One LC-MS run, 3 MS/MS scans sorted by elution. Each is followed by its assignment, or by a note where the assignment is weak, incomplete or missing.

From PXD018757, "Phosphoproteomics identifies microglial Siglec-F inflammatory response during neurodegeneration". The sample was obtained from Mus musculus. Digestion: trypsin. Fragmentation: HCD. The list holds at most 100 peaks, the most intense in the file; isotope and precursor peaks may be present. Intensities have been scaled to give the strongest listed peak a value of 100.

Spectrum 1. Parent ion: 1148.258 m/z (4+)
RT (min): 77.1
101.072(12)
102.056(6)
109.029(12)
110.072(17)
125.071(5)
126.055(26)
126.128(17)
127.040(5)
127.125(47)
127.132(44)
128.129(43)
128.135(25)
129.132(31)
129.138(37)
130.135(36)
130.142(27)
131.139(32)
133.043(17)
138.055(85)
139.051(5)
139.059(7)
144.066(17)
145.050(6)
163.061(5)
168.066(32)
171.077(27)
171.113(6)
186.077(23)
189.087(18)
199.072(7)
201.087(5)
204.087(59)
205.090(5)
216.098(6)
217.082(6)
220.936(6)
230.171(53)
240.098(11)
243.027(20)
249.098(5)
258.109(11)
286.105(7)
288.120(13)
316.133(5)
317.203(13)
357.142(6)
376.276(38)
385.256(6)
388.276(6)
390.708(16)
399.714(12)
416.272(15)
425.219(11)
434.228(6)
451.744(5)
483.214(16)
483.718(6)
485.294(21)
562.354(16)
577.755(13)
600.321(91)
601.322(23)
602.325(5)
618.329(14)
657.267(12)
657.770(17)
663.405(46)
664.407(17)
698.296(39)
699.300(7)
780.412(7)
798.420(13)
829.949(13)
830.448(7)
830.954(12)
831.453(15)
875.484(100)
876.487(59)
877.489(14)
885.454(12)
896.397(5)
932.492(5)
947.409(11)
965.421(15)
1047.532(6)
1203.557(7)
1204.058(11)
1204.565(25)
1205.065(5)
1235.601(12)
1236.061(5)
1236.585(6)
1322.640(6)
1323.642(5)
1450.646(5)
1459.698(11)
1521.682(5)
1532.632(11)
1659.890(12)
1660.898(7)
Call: (tmt)-SVS(ph)DPTSC(cam)TSSEAVSTSQPAM(ox)AAC(cam)QHQHSSTGDPDTWK(tmt) [fairly confident, 90%]
Calculated monoisotopic mass: 4588.9824 Da | Cleavages seen: 12 of 37 | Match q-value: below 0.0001
Peak annotations: 376.276 y1, 562.354 y2, 663.405 y3, 875.484 y5, 1047.532 y7, 1235.601 y9, 1322.640 y10, 1459.698 y11, 317.203 b1, 416.272 b2, 698.296 b4, 896.397 b6, 485.294 b3-H3PO4, 600.321 b4-H3PO4, 798.420 b6-H3PO4, 885.454 b7-H3PO4, 965.421 b7-H2O, 388.276 a2, 288.120 int SEA, 316.133 int PAM(ox), 101.072 immonium Q, 102.056 immonium E, 110.072 immonium H, 133.043 immonium C(cam), 230.171 cleaved tag, 126.128 reporter ion, 127.125 reporter ion, 127.132 reporter ion, 128.129 reporter ion, 128.135 reporter ion, 129.132 reporter ion, 129.138 reporter ion, 130.135 reporter ion, 130.142 reporter ion, 131.139 reporter ion, 601.322 b4-H3PO4 M+1, 602.325 b4-H3PO4 M+2, 664.407 y3 M+1, 699.300 b4 M+1, 876.487 y5 M+1, 877.489 y5 M+2, 1323.642 y10 M+1

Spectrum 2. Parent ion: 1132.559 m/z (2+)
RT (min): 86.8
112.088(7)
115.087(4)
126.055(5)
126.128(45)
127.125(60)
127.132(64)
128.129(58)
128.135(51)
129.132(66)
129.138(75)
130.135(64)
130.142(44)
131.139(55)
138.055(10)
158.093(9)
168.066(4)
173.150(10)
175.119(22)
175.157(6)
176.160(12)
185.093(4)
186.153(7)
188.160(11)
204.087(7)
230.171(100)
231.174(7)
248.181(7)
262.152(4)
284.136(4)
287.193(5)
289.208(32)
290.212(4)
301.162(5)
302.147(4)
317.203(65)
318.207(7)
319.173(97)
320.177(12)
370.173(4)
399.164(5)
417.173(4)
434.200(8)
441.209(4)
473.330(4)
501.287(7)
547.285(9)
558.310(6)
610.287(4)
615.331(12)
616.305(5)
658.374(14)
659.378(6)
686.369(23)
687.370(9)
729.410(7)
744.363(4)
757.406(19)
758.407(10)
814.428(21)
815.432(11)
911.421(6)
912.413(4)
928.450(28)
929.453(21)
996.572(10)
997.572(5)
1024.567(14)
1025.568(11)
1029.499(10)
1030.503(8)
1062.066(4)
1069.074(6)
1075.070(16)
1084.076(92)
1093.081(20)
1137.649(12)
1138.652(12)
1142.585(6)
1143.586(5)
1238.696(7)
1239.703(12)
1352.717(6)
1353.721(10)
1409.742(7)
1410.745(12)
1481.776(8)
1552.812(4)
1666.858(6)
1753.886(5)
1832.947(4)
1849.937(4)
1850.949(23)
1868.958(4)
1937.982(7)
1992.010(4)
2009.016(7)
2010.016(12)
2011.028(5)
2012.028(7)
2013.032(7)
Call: (tmt)-SPSGGAAGPLLTPSQS(ph)LDGSR [fairly confident, 95%]
Calculated monoisotopic mass: 2263.1048 Da | Cleavages seen: 15 of 20
Peak annotations: 175.119 y1, 262.152 y2, 319.173 y3, 434.200 y4, 547.285 y5, 317.203 b1, 501.287 b3, 558.310 b4, 615.331 b5, 686.369 b6, 757.406 b7, 814.428 b8, 1024.567 b10, 1137.649 b11, 1238.696 b12, 158.093 y1-NH3, 301.162 y3-H2O, 302.147 y3-NH3, 417.173 y4-NH3, 616.305 y6-H3PO4, 744.363 y7-H3PO4, 928.450 y9-H3PO4, 1029.499 y10-H3PO4, 1142.585 y11-H3PO4, 1352.717 y13-H3PO4, 1409.742 y14-H3PO4, 1849.937 y20-H3PO4, 289.208 a1, 658.374 a6, 729.410 a7, 996.572 a10, 185.093 int PS, 370.173 int PSGGA, 441.209 int PSGGAA, 112.088 immonium R-NH3, 230.171 cleaved tag, 126.128 reporter ion, 127.125 reporter ion, 127.132 reporter ion, 128.129 reporter ion, 128.135 reporter ion, 129.132 reporter ion, 129.138 reporter ion, 130.135 reporter ion, 130.142 reporter ion, 131.139 reporter ion, 231.174 cleaved tag M+1, 290.212 a1 M+1, 318.207 b1 M+1, 320.177 y3 M+1, 659.378 a6 M+1, 687.370 b6 M+1, 758.407 b7 M+1, 815.432 b8 M+1, 929.453 y9-H3PO4 M+1, 997.572 a10 M+1, 1025.568 b10 M+1, 1030.503 y10-H3PO4 M+1, 1138.652 b11 M+1, 1143.586 y11-H3PO4 M+1, 1353.721 y13-H3PO4 M+1, 1410.745 y14-H3PO4 M+1

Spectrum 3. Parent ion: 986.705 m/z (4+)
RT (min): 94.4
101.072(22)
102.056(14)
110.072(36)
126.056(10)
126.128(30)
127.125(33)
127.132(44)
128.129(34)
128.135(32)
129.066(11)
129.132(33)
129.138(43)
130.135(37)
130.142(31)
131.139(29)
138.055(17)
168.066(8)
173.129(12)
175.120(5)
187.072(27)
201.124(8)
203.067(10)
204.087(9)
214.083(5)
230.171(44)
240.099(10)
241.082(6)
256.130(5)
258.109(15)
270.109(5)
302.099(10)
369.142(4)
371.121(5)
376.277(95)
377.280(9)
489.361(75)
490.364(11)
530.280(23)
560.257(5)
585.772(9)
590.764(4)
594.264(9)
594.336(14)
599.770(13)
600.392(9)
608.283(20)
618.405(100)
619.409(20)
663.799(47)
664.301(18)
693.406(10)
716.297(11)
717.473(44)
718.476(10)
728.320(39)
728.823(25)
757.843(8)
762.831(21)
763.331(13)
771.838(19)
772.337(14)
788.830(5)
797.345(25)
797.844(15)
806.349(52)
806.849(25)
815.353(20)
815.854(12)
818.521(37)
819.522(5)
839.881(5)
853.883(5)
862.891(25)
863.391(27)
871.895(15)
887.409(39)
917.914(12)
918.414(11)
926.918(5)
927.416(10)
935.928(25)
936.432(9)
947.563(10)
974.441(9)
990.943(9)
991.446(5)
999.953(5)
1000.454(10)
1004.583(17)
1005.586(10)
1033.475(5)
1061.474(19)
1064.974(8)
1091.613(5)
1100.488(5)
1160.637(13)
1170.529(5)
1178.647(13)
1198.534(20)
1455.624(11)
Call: (tmt)-GQDNQDSSHQESSLQQEAGEDS(ph)VSSGETVELK(tmt) [leaning, 65%]; or (tmt)-GQDNQDSSHQESS(ph)LQQEAGEDSVSSGETVELK(tmt) [doubtful, 15%]; or (tmt)-GQDNQDSSHQES(ph)SLQQEAGEDSVSSGETVELK(tmt) [doubtful, 10%]; or (tmt)-GQDNQDSSHQESSLQQEAGEDSVS(ph)SGETVELK(tmt) [doubtful, 10%]
Same sequence; the site is what is uncertain.
Peak annotations, taking the likeliest candidate: 376.277 y1, 489.361 y2, 618.405 y3, 717.473 y4, 818.521 y5, 947.563 y6, 1004.583 y7, 1091.613 y8, 1178.647 y9, 530.280 b3, 887.409 b6, 974.441 b7, 1061.474 b8, 1198.534 b9, 599.770 b9^2, 663.799 b10^2, 1455.624 b11, 728.320 b11^2, 771.838 b12^2, 815.353 b13^2, 871.895 b14^2, 935.928 b15^2, 999.953 b16^2, 600.392 y3-H2O, 1160.637 y9-H2O, 590.764 b9-H2O^2, 762.831 b12-H2O^2, 806.349 b13-H2O^2, 862.891 b14-H2O^2, 926.918 b15-H2O^2, 927.416 b15-NH3^2, 990.943 b16-H2O^2, 1033.475 a8, 129.066 int AG, 173.129 int SL-CO, 187.072 int GE, 201.124 int SL, 203.067 int DS, 240.099 int QE-H2O, 258.109 int QE, 302.099 int GED, 101.072 immonium Q, 102.056 immonium E, 110.072 immonium H, 230.171 cleaved tag, 126.128 reporter ion, 127.125 reporter ion, 127.132 reporter ion, 128.129 reporter ion, 128.135 reporter ion, 129.132 reporter ion, 129.138 reporter ion, 130.135 reporter ion, 130.142 reporter ion, 131.139 reporter ion, 377.280 y1 M+1, 490.364 y2 M+1, 619.409 y3 M+1, 664.301 b10^2 M+1, 718.476 y4 M+1, 728.823 b11^2 M+1, 763.331 b12-H2O^2 M+1, 772.337 b12^2 M+1, 806.849 b13-H2O^2 M+1, 815.854 b13^2 M+1, 819.522 y5 M+1, 863.391 b14-H2O^2 M+1, 936.432 b15^2 M+1, 991.446 b16-H2O^2 M+1, 1000.454 b16^2 M+1, 1005.586 y7 M+1